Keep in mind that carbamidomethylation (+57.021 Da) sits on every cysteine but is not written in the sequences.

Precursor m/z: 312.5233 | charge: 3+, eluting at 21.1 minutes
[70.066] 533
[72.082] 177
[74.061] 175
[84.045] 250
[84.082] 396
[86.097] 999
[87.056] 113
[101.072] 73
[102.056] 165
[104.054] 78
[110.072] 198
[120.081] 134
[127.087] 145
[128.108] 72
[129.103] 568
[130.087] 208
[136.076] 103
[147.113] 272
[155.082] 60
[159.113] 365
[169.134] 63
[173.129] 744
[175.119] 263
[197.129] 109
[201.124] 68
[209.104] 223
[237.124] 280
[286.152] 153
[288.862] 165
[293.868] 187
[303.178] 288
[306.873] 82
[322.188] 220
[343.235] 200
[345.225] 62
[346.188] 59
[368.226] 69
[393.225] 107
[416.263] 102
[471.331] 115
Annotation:
y1	147.113
y1++	74.061
y3	343.235
y4	471.331
y6++	368.226
b2	201.124
y1-H2O	129.103
y1-NH3	130.087
a2	173.129
int(PV-CO)	169.134
int(PV)	197.129
Imm-P	70.066
Imm-V	72.082
Imm-K-NH3	84.082
Imm-L/I	86.097
Imm-Y	136.076
Candidate: SITYKPVK
Confidence in the match: high
Not ruled out: none found
Modified residues: none
Precursor mass error: -0.7 ppm
Share of listed intensity explained: 56%
Protein's organism: Homo sapiens
Order not shown by the fragments: S1-I2, T3-Y4, P6-V7

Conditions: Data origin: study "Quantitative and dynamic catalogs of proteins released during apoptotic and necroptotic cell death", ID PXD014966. Source organism: Homo sapiens. Experimental condition: treatment: vehicle (DMSO); time: 7 h; method: label-free. The protease used was trypsin. The peptide ions were fragmented by HCD.